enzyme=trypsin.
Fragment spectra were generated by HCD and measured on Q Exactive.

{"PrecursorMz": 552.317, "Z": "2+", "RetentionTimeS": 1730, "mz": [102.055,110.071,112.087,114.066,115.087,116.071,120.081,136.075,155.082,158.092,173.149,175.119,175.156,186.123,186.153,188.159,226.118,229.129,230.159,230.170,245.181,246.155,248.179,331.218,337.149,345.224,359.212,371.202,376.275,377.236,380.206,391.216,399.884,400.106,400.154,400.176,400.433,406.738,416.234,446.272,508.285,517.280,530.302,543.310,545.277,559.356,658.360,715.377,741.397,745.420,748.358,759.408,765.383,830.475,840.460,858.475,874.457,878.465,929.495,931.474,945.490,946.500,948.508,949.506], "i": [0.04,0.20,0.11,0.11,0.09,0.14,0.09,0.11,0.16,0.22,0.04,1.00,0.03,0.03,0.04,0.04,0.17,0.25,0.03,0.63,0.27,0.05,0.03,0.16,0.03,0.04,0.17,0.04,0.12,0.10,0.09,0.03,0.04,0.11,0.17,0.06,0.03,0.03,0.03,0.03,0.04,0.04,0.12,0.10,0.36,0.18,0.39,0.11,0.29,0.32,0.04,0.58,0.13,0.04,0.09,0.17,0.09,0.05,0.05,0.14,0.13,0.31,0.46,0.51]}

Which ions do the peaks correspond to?
175.119 [y1]; 230.170 [whole tag]; 759.408 [b5]; 658.360 [b4]; 545.277 [b3]; 745.420 [y7]; 741.397 [b5-H2O]; 229.129 [y2-NH3]; 158.092 [y1-NH3]; 559.356 [y5]; 858.475 [b6]; 359.212 [b1]; 331.218 [a1]; 112.087 [imm R-NH3]; 543.310 [p-H2O 2+]; 840.460 [b6-H2O]; 246.155 [y2]; 102.055 [imm E]; 517.280 [a3]; 345.224 [y3]; 416.234 [b2]; 446.272 [y4]

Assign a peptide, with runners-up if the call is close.
[TMT6plex]-EGELTVAR
Estimated confidence: very high

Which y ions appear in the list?
y1, y2, y3, y4, y5 and y7.

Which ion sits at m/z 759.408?
m/z 759.408 is labelled b5, which refers to the first 5 residues (EGELT), charge 1+.

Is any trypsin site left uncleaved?
No missed sites.